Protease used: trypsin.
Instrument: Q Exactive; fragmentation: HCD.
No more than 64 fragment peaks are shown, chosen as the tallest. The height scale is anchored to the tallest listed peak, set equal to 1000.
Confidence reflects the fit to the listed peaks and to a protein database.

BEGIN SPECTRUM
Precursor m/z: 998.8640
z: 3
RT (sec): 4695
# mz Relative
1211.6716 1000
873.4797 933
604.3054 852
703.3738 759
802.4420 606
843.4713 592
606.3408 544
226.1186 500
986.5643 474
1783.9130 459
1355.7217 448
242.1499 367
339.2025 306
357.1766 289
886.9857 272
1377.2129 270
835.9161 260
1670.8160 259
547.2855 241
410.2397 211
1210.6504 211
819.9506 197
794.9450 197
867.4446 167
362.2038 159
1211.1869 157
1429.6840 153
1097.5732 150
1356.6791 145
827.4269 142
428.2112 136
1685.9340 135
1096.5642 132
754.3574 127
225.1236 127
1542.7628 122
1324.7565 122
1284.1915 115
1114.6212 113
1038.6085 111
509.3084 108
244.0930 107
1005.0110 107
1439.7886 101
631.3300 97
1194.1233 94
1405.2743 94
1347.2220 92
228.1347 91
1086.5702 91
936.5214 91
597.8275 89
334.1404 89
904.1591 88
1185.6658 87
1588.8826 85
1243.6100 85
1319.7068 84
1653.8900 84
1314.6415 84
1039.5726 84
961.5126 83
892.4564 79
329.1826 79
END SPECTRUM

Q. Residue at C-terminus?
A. K, that is, lysine.

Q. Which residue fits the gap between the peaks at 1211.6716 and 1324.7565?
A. The gap is 113.0849, which matches leucine or isoleucine (L/I), residue mass 113.0841.

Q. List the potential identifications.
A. LQDAFTQLGVHMTLDLPQIAVVGGQSAGK
How sure: high

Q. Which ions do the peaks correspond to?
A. 225.12 [b2-17], 226.12 [internal PQ], 242.15 [b2], 244.09 [internal QD], 329.18 [a3], 334.14 [internal DAF], 339.20 [internal LPQ], 357.18 [b3], 362.20 [y4], 410.24 [internal PQIA], 428.21 [b4], 509.31 [internal PQIAV], 547.29 [y6], 597.83 [y13-17^2], 604.31 [y7], 606.34 [y13^2], 703.37 [y8], 802.44 [y9], 835.92 [b15^2], 873.48 [y10], 892.46 [b16^2], 961.51 [y19^2], 986.56 [y11], 1005.01 [b18^2], 1114.62 [y12], 1210.65 [y24^2], 1211.67 [y13], 1284.19 [y25^2], 1319.71 [y26^2], 1324.76 [y14], 1377.21 [y27^2], 1439.79 [y15], 1670.82 [b15], 1783.91 [b16]

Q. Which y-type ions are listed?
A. y4, y6, y7, y8, y9, y10, y11, y12, y13, y14, y15, y19, y24, y25, y26 and y27.